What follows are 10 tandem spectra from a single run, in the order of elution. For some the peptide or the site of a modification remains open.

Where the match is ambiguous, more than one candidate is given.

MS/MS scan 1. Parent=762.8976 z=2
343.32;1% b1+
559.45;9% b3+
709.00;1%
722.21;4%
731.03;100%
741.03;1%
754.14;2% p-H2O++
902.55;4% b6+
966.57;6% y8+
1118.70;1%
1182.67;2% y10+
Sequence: [TMT6plex]-LTDNQTSTM[Oxidation]IR
Confidence: 90%
Runners-up: none found
Modified residues: a TMT 6/10/11-plex tag on the N-terminus and oxidation on M9
Calculated monoisotopic mass: 1523.7816 Da
Matched intensity: 18%
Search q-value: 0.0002
Protein: Protein argonaute-2 (AGO2, Q9UKV8)
Species: Homo sapiens
Precursor neutral mass: 1523.781 Da

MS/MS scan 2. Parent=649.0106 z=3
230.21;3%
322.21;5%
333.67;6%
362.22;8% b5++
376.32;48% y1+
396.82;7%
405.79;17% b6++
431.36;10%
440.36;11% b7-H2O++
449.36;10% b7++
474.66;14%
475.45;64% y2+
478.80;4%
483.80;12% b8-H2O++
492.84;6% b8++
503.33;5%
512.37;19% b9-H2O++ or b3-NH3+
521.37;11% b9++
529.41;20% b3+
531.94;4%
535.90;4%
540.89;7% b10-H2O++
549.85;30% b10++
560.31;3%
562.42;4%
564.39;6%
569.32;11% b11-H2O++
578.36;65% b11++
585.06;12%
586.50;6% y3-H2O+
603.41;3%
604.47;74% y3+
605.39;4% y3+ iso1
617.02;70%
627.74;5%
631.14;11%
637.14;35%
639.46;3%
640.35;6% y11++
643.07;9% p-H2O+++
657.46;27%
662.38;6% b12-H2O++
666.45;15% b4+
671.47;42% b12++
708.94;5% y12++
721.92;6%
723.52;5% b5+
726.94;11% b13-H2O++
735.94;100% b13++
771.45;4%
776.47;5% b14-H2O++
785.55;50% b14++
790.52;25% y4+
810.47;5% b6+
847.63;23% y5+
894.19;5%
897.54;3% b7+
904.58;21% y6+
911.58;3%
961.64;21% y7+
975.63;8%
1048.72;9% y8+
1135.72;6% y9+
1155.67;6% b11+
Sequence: [TMT6plex]-LADHGSSSGGGWEVK[TMT6plex]
Confidence: 99%
Runners-up: none found
Modified residues: a TMT 6/10/11-plex tag on the N-terminus and a TMT 6/10/11-plex tag on K15
Calculated monoisotopic mass: 1944.0107 Da
Matched intensity: 75%
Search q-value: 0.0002
Protein: Isoform 5 of RNA-binding protein 10 (RBM10, P98175-5)
Species: Homo sapiens
Precursor neutral mass: 1944.010 Da

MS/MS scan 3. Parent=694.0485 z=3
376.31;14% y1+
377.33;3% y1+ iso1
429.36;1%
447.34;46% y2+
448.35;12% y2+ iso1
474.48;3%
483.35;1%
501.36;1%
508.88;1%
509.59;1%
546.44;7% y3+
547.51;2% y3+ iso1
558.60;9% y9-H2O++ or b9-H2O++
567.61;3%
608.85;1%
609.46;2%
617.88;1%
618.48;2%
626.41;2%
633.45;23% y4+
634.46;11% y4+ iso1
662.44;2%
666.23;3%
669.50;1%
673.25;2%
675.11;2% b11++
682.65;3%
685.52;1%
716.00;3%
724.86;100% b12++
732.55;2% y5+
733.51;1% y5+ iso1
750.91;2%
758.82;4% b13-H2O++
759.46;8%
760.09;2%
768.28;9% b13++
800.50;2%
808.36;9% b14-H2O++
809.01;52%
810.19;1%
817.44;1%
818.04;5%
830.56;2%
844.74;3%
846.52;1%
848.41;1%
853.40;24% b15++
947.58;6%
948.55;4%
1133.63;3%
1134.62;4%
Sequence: [TMT6plex]-TSSDNNVSVTNVSVAK[TMT6plex]
Confidence: 99%
Runners-up: none found
Modified residues: a TMT 6/10/11-plex tag on the N-terminus and a TMT 6/10/11-plex tag on K16
Calculated monoisotopic mass: 2079.1214 Da
Matched intensity: 67%
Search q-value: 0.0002
Protein: RecQ-like DNA helicase BLM (BLM, P54132)
Species: Homo sapiens
Precursor neutral mass: 2079.124 Da

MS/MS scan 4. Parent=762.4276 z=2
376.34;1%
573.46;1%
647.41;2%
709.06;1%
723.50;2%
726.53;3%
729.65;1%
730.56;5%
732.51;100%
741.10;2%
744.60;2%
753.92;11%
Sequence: [TMT6plex]-FAVSAEAENK[TMT6plex]
Confidence: 60%
Runners-up: none found
Precursor neutral mass: 1522.841 Da

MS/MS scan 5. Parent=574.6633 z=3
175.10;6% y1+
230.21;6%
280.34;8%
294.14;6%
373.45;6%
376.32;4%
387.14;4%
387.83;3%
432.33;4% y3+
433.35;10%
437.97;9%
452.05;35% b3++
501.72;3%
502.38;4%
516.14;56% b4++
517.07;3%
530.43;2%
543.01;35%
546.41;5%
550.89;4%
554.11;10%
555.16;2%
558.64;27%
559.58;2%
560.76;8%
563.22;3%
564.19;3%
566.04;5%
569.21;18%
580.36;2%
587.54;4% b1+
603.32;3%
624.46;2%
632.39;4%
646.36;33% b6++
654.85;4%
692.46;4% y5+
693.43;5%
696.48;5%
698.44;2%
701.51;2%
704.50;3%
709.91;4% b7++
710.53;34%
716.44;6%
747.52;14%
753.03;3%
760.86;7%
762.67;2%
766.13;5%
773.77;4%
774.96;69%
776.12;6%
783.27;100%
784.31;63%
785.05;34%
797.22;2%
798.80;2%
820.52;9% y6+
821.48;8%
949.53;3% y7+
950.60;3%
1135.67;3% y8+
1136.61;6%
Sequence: [TMT6plex]-K[TMT6plex]WEQIFQER
Confidence: 99%
Runners-up: none found
Modified residues: a TMT 6/10/11-plex tag on the N-terminus and a TMT 6/10/11-plex tag on K1
Calculated monoisotopic mass: 1720.9666 Da
Matched intensity: 21%
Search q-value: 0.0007
Protein: E3 ubiquitin-protein ligase RNF169 (RNF169, Q8NCN4)
Species: Homo sapiens
Precursor neutral mass: 1720.968 Da

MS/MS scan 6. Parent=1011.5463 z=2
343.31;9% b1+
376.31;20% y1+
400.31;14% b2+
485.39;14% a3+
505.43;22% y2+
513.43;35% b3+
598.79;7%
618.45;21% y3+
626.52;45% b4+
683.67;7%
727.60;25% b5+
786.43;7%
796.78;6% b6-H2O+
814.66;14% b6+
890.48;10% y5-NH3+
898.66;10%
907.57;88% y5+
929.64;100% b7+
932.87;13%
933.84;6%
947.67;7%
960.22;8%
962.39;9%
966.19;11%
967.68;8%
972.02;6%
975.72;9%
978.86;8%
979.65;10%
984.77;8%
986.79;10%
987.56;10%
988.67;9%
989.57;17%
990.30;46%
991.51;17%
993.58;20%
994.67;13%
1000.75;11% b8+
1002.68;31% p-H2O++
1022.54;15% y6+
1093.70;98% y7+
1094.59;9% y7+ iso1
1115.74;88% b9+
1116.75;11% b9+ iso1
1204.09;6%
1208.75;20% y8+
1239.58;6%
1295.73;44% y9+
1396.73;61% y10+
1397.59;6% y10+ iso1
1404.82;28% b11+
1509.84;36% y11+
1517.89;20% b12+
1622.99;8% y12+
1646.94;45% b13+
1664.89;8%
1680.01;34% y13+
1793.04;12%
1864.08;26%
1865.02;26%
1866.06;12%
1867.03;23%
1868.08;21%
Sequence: [TMT6plex]-LGLLTSDADC[Carbamidomethyl]EIEK[TMT6plex]
Confidence: 99%
Runners-up: none found
Modified residues: a TMT 6/10/11-plex tag on the N-terminus, carbamidomethylation on C10 and a TMT 6/10/11-plex tag on K14
Calculated monoisotopic mass: 2021.0757 Da
Matched intensity: 70%
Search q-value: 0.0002
Protein: Alpha-catulin (CTNNAL1, Q9UBT7)
Species: Homo sapiens
Precursor neutral mass: 2021.078 Da

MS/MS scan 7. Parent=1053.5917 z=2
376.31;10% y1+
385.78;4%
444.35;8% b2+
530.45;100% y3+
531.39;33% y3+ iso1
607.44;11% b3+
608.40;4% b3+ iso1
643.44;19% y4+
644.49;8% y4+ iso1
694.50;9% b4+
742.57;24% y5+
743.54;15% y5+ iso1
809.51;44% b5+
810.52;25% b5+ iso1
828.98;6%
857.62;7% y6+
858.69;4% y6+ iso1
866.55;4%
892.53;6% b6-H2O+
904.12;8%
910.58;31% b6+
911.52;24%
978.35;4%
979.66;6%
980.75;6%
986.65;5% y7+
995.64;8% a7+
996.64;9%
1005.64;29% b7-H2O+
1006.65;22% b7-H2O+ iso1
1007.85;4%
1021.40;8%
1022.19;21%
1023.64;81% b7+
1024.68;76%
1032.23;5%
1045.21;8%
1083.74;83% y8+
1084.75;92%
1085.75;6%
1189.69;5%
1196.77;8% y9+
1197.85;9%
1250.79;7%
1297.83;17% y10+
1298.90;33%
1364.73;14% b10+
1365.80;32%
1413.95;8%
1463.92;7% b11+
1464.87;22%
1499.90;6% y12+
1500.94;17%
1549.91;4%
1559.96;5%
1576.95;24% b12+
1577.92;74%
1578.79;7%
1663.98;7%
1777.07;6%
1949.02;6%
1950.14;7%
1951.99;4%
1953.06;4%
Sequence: [TMT6plex]-TLYSDTIPEDVLPGK[TMT6plex]
Confidence: 99%
Runners-up: none found
Modified residues: a TMT 6/10/11-plex tag on the N-terminus and a TMT 6/10/11-plex tag on K15
Calculated monoisotopic mass: 2105.1662 Da
Matched intensity: 55%
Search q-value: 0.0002
Protein: Protocadherin Fat 1 (FAT1, Q14517)
Species: Homo sapiens
Precursor neutral mass: 2105.169 Da

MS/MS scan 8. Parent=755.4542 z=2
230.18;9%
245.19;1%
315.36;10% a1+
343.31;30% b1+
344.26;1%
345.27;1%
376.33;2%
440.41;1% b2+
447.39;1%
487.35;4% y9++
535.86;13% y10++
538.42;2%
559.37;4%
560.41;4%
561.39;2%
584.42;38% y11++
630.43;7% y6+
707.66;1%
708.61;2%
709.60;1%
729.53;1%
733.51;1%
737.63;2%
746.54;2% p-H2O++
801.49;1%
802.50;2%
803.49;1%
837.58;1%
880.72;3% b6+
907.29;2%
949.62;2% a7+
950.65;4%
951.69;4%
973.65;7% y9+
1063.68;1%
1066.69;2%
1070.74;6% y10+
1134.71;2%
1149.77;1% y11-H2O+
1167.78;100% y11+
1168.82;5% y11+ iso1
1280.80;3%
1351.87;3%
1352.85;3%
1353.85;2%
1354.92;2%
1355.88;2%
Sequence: [TMT6plex]-LPPPFVPTLSGR
Confidence: 90%
Runners-up: none found
Modified residues: a TMT 6/10/11-plex tag on the N-terminus
Calculated monoisotopic mass: 1508.8918 Da
Matched intensity: 76%
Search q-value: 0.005
Protein: Serine/threonine-protein kinase N1 (PKN1, Q16512)
Species: Homo sapiens
Precursor neutral mass: 1508.894 Da

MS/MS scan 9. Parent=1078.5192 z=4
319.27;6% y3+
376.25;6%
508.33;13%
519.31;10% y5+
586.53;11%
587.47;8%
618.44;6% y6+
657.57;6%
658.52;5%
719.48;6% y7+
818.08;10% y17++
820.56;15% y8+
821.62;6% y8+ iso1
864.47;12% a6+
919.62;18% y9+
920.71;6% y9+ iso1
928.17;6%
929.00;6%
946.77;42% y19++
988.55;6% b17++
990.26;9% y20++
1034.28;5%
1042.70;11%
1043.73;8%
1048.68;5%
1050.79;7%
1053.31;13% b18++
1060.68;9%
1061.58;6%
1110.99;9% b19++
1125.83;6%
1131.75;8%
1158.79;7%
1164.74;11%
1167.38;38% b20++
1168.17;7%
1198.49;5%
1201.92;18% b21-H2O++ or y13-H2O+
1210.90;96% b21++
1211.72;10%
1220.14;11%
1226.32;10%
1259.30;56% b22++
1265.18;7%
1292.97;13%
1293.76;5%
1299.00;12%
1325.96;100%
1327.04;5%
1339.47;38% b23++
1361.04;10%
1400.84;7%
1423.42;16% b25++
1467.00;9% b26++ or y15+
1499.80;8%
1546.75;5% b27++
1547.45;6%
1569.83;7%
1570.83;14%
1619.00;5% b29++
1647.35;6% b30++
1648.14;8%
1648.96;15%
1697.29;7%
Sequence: [TMT6plex]-TYFPGPPGDGHPEPSPLEDLSPC[Carbamidomethyl]PASC[Carbamidomethyl]GSGVVTTVTVSGR
Confidence: 90%
Runners-up: none found
Modified residues: a TMT 6/10/11-plex tag on the N-terminus, carbamidomethylation on C23 and carbamidomethylation on C27
Calculated monoisotopic mass: 4310.0463 Da
Matched intensity: 53%
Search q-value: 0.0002
Protein: Death-inducer obliterator 1 (DIDO1, Q9BTC0)
Species: Homo sapiens
Precursor neutral mass: 4310.048 Da

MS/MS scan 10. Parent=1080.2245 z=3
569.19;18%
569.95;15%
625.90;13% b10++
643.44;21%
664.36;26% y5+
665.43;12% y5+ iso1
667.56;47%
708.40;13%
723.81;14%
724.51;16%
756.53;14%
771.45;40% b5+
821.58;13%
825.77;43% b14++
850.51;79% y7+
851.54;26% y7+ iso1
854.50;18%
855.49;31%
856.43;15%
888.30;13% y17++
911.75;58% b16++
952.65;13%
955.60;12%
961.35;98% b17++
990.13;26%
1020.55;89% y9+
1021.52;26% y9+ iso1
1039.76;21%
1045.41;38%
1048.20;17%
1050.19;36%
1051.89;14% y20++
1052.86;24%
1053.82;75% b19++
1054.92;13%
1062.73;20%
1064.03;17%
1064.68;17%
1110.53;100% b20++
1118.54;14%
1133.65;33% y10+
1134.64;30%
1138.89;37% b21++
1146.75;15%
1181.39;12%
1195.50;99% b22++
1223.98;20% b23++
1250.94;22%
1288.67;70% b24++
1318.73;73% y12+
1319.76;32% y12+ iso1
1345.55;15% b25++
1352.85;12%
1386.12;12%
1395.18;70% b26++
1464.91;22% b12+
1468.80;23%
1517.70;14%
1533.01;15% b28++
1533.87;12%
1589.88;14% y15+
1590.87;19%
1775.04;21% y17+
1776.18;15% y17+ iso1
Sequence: [TMT6plex]-SHSTEPGLVLTLGQGDVGQLGLGENVM[Oxidation]ER
Confidence: 99%
Runners-up: none found
Modified residues: a TMT 6/10/11-plex tag on the N-terminus and oxidation on M27
Calculated monoisotopic mass: 3237.6502 Da
Matched intensity: 65%
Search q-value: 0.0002
Protein: Regulator of chromosome condensation (RCC1, P18754)
Species: Homo sapiens
Precursor neutral mass: 3237.652 Da

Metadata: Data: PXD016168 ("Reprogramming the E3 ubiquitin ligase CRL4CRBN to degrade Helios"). Source organism: Homo sapiens. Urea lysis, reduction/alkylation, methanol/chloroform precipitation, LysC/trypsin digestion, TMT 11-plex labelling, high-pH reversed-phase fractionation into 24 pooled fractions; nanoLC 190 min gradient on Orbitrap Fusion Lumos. Digestion was done with trypsin. Acquisition: CID on Orbitrap Fusion Lumos. Expect fragment mass errors of up to 0.5 m/z.